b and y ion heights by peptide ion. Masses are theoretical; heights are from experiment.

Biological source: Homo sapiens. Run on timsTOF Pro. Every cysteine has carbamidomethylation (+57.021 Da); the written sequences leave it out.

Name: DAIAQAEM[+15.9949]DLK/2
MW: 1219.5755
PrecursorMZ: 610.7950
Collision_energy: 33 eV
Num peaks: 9
260.197 51 y2
300.155 57 b3
371.193 100 b4
522.259 82 y4
570.288 23 b6
651.302 58 y5
722.339 68 y6
850.398 27 y7
921.435 63 y8

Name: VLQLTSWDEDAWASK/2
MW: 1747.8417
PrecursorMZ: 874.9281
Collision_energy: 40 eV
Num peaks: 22
213.160 17 b2
234.145 22 y2
305.182 16 y3
341.218 100 b3
454.302 24 b4
491.261 33 y4
555.350 48 b5
562.298 27 y5
642.382 13 b6
677.325 18 y6
806.368 28 y7
828.461 24 b7
921.395 70 y8
943.488 8 b8
1072.531 10 b9
1107.474 29 y9
1187.558 12 b10
1194.506 84 y10
1258.595 12 b11
1295.554 53 y11
1408.638 41 y12
1536.697 12 y13

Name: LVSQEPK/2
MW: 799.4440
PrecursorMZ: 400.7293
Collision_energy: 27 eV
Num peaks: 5
373.208 100 y3
428.250 68 b4
501.267 50 y4
588.299 62 y5
687.367 90 y6

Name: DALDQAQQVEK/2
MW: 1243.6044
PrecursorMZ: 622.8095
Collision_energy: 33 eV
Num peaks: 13
276.155 70 y2
375.224 97 y3
415.182 41 b4
503.282 88 y4
614.278 65 b6
631.341 100 y5
702.378 88 y6
830.437 65 y7
870.395 15 b8
945.464 43 y8
969.464 51 b9
1058.548 63 y9
1098.506 81 b10

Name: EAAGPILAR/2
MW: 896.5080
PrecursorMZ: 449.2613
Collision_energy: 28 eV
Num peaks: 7
272.124 41 b3
359.240 37 y3
472.324 49 y4
569.377 100 y5
626.398 74 y6
697.436 99 y7
768.473 23 y8

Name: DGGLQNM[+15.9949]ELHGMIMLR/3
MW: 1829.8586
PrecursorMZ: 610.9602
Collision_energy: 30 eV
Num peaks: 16
230.077 70 b3
288.203 74 y2
343.161 37 b4
471.220 39 b5
485.770 60 y8^2
532.328 46 y4
550.291 86 y9^2
623.809 83 y10^2
663.368 36 y5
680.830 68 y11^2
720.390 46 y6
732.298 45 b7
744.860 100 y12^2
829.912 80 y14^2
857.448 64 y7
1099.575 35 y9

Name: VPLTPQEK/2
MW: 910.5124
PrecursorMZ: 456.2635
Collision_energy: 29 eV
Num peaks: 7
276.155 47 y2
310.213 54 b3
501.267 85 y4
508.313 19 b5
602.314 100 y5
715.398 47 y6
812.451 44 y7

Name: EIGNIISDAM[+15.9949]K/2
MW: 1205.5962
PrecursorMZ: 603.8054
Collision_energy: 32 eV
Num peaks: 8
365.185 39 y3
414.198 41 b4
480.212 80 y4
527.282 29 b5
567.244 61 y5
680.328 100 y6
793.412 31 y7
964.477 31 y9

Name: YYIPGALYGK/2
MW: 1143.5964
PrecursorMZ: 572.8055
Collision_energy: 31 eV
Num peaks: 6
327.134 34 b2
367.198 67 y3
551.319 39 y5
608.340 69 y6
705.393 100 y7
818.477 45 y8

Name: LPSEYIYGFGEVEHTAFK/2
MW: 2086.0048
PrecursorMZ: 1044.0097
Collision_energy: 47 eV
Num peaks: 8
365.218 68 y3
590.282 100 b5
703.366 54 b6
866.429 57 b7
960.479 95 y8
1017.500 70 y9
1221.590 85 y11
1384.653 24 y12

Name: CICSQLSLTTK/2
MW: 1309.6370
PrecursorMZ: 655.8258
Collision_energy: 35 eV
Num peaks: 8
274.122 17 b2
349.208 62 y3
462.292 82 y4
549.324 68 y5
662.408 50 y6
877.499 47 y8
1037.530 54 y9
1150.614 100 y10

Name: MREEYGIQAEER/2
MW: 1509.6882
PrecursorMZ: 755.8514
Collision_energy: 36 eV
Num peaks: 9
546.234 100 b4
632.300 37 y5
766.319 62 b6
802.405 12 y7
879.403 55 b7
965.469 96 y8
1207.541 40 b10
1223.554 43 y10
1336.584 51 b11

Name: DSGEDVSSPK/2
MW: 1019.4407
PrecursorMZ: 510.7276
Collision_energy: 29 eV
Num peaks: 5
418.230 84 y4
517.298 73 y5
632.325 97 y6
818.389 93 y8
905.421 100 y9

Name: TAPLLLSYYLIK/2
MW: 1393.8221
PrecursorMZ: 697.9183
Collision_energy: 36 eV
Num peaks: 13
260.197 63 y2
270.145 72 b3
373.281 55 y3
496.313 81 b5
536.344 38 y4
609.397 40 b6
696.429 67 b7
699.408 27 y5
786.440 100 y6
899.524 52 y7
1012.608 45 y8
1125.692 14 y9
1222.745 47 y10